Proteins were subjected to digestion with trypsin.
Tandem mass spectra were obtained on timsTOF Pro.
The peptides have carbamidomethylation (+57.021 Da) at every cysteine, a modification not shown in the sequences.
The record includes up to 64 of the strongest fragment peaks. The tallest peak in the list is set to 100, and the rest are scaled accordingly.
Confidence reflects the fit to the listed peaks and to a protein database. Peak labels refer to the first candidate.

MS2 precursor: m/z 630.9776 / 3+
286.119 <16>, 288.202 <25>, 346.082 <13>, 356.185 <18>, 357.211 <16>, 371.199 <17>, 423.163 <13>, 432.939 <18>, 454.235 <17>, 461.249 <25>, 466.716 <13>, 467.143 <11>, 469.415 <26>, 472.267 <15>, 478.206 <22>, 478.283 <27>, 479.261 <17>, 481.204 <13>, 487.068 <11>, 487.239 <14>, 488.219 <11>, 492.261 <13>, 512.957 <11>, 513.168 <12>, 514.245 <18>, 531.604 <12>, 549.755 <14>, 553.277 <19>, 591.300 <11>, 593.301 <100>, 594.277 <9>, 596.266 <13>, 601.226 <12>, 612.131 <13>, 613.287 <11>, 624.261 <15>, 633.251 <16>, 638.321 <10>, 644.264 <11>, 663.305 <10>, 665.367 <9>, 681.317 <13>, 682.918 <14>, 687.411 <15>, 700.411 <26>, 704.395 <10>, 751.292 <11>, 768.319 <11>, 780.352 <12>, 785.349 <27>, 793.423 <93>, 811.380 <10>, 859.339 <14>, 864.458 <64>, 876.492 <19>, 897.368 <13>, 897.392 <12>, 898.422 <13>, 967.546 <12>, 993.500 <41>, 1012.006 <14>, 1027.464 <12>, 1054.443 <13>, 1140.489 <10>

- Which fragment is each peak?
  593.301 → y4
793.423 → y6
864.458 → y7
993.500 → y8
785.349 → b8
478.283 → y3
288.202 → y2
461.249 → y3-NH3
898.422 → b9
596.266 → b6-NH3
1027.464 → b10
613.287 → b6
768.319 → b8-NH3

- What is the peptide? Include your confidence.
  ALAENNGDIEASIDW(+3.99)LR
P(correct): 0.90

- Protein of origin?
  Elongation factor Ts (tsf, B8GWS2), residues 26 to 42.